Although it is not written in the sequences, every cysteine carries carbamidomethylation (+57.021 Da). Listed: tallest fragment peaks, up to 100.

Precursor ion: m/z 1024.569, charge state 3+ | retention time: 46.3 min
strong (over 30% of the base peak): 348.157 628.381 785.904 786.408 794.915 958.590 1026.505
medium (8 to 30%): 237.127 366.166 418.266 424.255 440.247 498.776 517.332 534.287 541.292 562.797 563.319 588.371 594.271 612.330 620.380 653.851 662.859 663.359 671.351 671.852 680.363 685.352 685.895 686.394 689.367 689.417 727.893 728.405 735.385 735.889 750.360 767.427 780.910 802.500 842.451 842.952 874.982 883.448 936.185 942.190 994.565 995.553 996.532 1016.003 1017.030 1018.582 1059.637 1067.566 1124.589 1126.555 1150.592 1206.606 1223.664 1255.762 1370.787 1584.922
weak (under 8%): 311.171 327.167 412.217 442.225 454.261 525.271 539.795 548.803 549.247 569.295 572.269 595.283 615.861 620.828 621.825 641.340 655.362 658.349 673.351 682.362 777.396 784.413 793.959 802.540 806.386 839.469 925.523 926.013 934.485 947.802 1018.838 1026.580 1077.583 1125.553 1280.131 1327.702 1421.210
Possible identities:
- TQPITN[+0.9840]GAVIAGVTYTIDPVTGVLTAVGLTK [very likely, 90%]
Elemental formula: C138H231N33O45
Intensity explained: 36%
Bonds covered: 18 of 30
Neutral mass: 3070.685 Da
Stretches of unproven order: T1-P3, N6-V9, T14-Y15, T16-I17, P19-V20, G22-V23, G28-K31
Explained peaks:
- y13^2, 628.381
- y10, 958.590
- int TYT-H2O, 348.157
- y13, 1255.762
- y7, 689.417
- y4, 418.266
- y11, 1059.637
- b10, 996.532
- b9, 883.448
- y5, 517.332
- y14^2 isotope, 686.394
- y6, 588.371
- y14^2, 685.895
- b4, 440.247
- b12, 1124.589
- b5, 541.292
- y14, 1370.787
- y16, 1584.922
- b11, 1067.566
- int TYT, 366.166
- y8, 802.500
- b13, 1223.664
- b3, 327.167
- int PVTGV, 454.261

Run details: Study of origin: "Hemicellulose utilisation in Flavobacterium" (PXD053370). The sample is from Flavobacterium sp. F52. Sample details: strain: DSM2064 (UW101); material: whole cells; medium: minimal A medium with xyloglucan. Enzyme: trypsin. What were the spectra measured on? Orbitrap Fusion.